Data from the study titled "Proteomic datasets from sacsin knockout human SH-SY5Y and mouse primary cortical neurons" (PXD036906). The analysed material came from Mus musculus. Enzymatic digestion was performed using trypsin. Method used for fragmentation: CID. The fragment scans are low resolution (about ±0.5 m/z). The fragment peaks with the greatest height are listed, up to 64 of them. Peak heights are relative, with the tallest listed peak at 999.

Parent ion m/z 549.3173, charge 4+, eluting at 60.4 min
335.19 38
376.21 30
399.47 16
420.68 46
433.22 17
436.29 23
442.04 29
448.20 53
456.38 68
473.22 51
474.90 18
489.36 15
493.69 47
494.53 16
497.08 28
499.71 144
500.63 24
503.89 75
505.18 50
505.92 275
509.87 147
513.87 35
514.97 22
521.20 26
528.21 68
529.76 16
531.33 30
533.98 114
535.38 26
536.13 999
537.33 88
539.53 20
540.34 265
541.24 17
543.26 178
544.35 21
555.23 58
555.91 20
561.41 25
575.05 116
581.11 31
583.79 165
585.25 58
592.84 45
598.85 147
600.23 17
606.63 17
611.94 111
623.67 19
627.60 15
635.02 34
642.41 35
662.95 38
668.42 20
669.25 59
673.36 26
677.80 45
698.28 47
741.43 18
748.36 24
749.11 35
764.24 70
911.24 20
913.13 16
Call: (+229.16)-IIEIN(+0.98)GQSVVATPHEK(+229.16) (90%)
PTMs: a TMT 6/10/11-plex tag on the N-terminus, deamidation on N5 and a TMT 6/10/11-plex tag on K16 | Formula: C92[13C]8H166N22[15N]2O30 | Calculated mass: 2193.2411 Da | Precursor error: -0.4 ppm | Intensity explained: 27% | Cleavages seen: 8 of 15 | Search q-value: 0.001
Ions assigned: 376.21 y1, 505.18 y2, 505.92 y7^2, 555.23 y8^2, 598.85 y9^2, 662.95 y10^2, 585.25 b3, 698.28 b4, 543.26 b8^2, 583.79 b9-H2O^2, 499.71 y12^3 or b7^2